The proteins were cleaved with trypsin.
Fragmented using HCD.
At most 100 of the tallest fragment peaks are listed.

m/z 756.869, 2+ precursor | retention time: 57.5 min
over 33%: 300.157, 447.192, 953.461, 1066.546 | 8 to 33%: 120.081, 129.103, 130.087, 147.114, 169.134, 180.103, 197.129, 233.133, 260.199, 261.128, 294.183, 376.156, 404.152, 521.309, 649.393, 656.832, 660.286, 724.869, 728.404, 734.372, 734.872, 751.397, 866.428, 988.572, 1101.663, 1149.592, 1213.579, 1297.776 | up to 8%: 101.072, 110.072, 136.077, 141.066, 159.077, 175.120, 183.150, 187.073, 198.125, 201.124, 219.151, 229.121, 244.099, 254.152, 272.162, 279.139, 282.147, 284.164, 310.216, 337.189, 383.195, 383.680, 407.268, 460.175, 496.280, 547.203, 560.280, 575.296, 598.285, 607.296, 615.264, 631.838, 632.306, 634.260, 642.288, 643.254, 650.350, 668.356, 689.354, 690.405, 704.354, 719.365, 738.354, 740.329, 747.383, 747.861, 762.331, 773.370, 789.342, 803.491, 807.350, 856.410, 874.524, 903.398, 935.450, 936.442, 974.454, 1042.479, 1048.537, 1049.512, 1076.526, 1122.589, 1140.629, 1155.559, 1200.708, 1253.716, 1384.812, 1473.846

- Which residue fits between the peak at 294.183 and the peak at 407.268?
  Gap of 113.085 observed, consistent with residue mass 113.084 for leucine or isoleucine (L/I).

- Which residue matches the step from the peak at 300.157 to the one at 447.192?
  The two peaks differ by 147.035; this matches methionine (M) with oxidation, residue mass 147.035.

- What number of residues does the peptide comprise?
  It has 13 residues.

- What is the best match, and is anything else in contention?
  ADIM(+15.99)ISDTENLFK
How sure: 0.99

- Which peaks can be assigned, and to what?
  147.114 is y1 | 294.183 is y2 | 407.268 is y3 | 521.309 is y4 | 650.350 is y5 | 751.397 is y6 | 866.428 is y7 | 953.461 is y8 | 1066.546 is y9 | 1213.579 is y10 | 607.296 is y10(2+) | 187.073 is b2 | 300.157 is b3 | 447.192 is b4 | 560.280 is b5 | 762.331 is b7 | 129.103 is y1-H2O | 130.087 is y1-NH3 | 734.372 is y6-NH3 | 935.450 is y8-H2O | 936.442 is y8-NH3 | 1048.537 is y9-H2O | 1049.512 is y9-NH3 | 575.296 is y10-CH4SO(2+) | 598.285 is y10-H2O(2+) | 282.147 is b3-H2O | 383.195 is b4-CH4SO | 496.280 is b5-CH4SO | 1042.479 is b10-CH4SO | 1155.559 is b11-CH4SO | 159.077 is a2 | 272.162 is a3 | 724.869 is parent-CH4SO(2+) | 747.861 is parent-H2O(2+) | 201.124 is int(IS) | 229.121 is int(DI) | 233.133 is int(IM(+15.99)-CO) | 261.128 is int(IM(+15.99)) | 376.156 is int(DIM(+15.99)) | 120.081 is imm. F

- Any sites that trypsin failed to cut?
  No missed sites.